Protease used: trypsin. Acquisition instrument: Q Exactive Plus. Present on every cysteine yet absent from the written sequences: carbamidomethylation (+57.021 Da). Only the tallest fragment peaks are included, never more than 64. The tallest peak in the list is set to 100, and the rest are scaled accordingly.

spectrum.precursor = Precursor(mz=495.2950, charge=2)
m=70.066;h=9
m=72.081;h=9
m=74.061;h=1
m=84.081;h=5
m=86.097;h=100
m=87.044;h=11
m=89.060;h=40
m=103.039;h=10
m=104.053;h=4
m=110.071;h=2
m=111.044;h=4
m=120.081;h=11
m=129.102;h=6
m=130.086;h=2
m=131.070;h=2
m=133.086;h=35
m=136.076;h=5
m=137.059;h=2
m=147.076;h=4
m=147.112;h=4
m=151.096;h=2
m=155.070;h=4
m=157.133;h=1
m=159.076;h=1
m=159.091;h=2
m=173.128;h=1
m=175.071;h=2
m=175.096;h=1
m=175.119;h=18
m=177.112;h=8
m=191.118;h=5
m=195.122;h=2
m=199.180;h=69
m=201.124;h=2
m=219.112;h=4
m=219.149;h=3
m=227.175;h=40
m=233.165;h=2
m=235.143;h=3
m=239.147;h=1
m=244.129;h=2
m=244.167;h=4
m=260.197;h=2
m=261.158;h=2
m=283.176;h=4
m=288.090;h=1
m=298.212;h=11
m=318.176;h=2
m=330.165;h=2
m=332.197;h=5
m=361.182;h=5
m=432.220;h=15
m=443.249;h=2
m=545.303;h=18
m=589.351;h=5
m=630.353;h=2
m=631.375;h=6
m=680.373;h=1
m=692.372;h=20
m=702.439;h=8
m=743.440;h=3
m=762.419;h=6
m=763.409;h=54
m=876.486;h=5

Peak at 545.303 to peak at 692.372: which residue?
The separation is 147.069, consistent with phenylalanine (F) at residue mass 147.068.

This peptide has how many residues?
Peptide length = 9 residues.

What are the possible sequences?
1. LLAFLAADR - 99%

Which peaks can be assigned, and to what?
86.097  imm(L/I)
120.081  imm(F)
175.119  y1
191.118  int. AF-CO
199.180  a2
219.112  int. AF
227.175  b2
233.165  int. FL-CO
261.158  int. FL
298.212  b3
332.197  int. LAF
361.182  y3
432.220  y4
545.303  y5
692.372  y6
763.409  y7
876.486  y8

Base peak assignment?
m/z 86.097 is identified as imm(L/I), representing the immonium ion of leucine or isoleucine.